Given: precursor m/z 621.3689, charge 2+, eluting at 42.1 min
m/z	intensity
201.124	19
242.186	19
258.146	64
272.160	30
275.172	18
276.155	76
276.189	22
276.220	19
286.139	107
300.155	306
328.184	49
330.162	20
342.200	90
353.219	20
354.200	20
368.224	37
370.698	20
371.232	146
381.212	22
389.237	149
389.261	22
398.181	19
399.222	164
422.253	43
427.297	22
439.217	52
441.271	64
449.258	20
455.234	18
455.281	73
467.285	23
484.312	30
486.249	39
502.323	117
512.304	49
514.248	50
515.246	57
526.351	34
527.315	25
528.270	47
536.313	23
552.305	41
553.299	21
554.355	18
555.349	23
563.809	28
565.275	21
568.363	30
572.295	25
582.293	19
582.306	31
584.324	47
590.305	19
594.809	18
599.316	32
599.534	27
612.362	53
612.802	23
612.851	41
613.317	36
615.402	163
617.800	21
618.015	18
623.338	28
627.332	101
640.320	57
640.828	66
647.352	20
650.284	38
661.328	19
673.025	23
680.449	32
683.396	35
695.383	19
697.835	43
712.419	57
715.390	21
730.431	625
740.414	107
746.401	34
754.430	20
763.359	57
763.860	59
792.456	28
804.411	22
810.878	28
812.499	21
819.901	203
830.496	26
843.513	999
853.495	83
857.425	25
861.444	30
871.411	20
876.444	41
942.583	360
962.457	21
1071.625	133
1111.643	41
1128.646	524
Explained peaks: 258.146 (y2-H2O), 272.160 (a3), 276.155 (y2), 286.139 (internal-GEV), 300.155 (b3), 328.184 (internal-VLD), 342.200 (internal-EVL), 371.232 (y3-H2O), 381.212 (b4-H2O), 389.237 (y3), 399.222 (b4), 441.271 (internal-VLDL), 455.281 (internal-LDLI), 484.312 (y4-H2O), 502.323 (y4), 512.304 (b5), 527.315 (y9-H2O++), 536.313 (y9++), 612.362 (prec-H2O++), 612.851 (prec-NH3++), 615.402 (y5), 627.332 (b6), 712.419 (y6-H2O), 730.431 (y6), 740.414 (b7), 843.513 (y7), 853.495 (b8), 942.583 (y8), 1071.625 (y9), 1128.646 (y10)
Top candidate: IGEVLDLIIEK - firm
Calculated mass: 1240.7279 Da | Precursor mass error: -3.7 ppm | Share of listed intensity explained: 68% | Bonds covered: 9 of 10 | Neutral mass: 1240.723 Da | Order not shown by the fragments: E10-K11

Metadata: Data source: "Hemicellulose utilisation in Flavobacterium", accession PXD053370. Source species: Flavobacterium sp. F52. Recorded for this sample: material: whole cells; medium: minimal A medium with glucose. The digest was prepared with trypsin. Mass spectrometer used: Orbitrap Fusion.